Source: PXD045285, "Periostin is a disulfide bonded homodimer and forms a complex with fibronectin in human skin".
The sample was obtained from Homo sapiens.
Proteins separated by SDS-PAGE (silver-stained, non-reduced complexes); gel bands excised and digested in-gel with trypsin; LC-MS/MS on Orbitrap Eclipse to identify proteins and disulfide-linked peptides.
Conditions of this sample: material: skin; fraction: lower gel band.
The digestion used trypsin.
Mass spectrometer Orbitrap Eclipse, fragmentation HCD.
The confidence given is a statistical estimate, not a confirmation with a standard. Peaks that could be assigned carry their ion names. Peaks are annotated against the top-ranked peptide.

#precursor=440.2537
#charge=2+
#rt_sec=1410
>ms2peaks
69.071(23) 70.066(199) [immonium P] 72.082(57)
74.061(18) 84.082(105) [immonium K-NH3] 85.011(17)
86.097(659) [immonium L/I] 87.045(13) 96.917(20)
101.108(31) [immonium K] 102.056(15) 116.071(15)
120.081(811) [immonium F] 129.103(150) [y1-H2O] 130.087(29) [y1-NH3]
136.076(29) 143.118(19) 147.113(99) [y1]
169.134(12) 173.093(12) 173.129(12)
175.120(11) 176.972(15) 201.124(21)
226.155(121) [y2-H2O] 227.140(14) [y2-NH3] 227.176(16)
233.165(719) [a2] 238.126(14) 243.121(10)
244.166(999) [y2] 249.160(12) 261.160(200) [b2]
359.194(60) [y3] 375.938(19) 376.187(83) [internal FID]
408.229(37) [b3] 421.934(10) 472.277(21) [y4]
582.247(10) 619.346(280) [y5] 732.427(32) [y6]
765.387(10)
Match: FIFIDPK, almost certain, 99%
Modified residues: none
Matched intensity: 92%
Bonds covered: 6 of 6
From protein: Alpha-2-macroglobulin-like protein 1 (A2ML1, A8K2U0)